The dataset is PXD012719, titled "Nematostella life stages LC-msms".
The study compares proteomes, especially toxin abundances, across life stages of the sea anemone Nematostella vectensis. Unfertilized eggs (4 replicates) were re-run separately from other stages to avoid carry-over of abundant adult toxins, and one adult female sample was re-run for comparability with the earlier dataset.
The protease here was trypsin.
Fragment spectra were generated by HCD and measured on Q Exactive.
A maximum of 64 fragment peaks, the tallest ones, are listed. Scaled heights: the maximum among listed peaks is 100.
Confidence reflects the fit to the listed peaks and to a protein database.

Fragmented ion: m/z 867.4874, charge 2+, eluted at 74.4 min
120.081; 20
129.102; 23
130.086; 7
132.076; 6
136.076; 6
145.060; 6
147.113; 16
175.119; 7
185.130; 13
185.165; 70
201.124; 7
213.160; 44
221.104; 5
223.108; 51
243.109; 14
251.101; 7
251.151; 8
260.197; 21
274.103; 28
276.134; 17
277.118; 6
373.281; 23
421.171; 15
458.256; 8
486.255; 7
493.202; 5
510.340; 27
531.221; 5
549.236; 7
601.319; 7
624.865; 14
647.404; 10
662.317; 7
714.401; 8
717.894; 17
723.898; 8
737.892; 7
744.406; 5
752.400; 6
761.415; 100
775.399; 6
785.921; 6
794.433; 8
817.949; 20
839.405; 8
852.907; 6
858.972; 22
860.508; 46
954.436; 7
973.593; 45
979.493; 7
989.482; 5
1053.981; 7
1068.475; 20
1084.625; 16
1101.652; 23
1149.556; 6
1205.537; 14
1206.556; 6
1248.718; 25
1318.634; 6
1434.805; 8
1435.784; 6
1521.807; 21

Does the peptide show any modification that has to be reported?
No reportable modification.

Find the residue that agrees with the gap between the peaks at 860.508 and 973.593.
gap=113.085; residue=leucine or isoleucine (L/I); residue mass=113.084

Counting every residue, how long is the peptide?
Number of residues: 15.

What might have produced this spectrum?
VLSGEFQIVNHHLLK, near certain, 99%

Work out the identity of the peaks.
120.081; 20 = imm. F
129.102; 23 = y1-H2O+
130.086; 7 = y1-NH3+
132.076; 6 = ?
136.076; 6 = ?
145.060; 6 = internal-SG
147.113; 16 = y1+
175.119; 7 = ?
185.130; 13 = ?
185.165; 70 = a2+
201.124; 7 = internal-LS
213.160; 44 = b2+
221.104; 5 = ?
223.108; 51 = ?
243.109; 14 = ?
251.101; 7 = ?
251.151; 8 = internal-HL
260.197; 21 = y2+
274.103; 28 = internal-SGE
276.134; 17 = internal-FQ
277.118; 6 = internal-EF
373.281; 23 = y3+
421.171; 15 = internal-SGEF
458.256; 8 = ?
486.255; 7 = b5+
493.202; 5 = ?
510.340; 27 = y4+
531.221; 5 = ?
549.236; 7 = ?
601.319; 7 = ?
624.865; 14 = y10++
647.404; 10 = y5+
662.317; 7 = ?
714.401; 8 = ?
717.894; 17 = y12++
723.898; 8 = ?
737.892; 7 = b13++
744.406; 5 = y6-NH3+
752.400; 6 = y13-H2O++
761.415; 100 = y13++
775.399; 6 = ?
785.921; 6 = b14-NH3++
794.433; 8 = b14++
817.949; 20 = y14++
839.405; 8 = ?
852.907; 6 = ?
858.972; 22 = precursor-NH3++
860.508; 46 = y7+
954.436; 7 = ?
973.593; 45 = y8+
979.493; 7 = ?
989.482; 5 = ?
1053.981; 7 = ?
1068.475; 20 = ?
1084.625; 16 = y9-NH3+
1101.652; 23 = y9+
1149.556; 6 = ?
1205.537; 14 = ?
1206.556; 6 = ?
1248.718; 25 = y10+
1318.634; 6 = ?
1434.805; 8 = ?
1435.784; 6 = ?
1521.807; 21 = y13+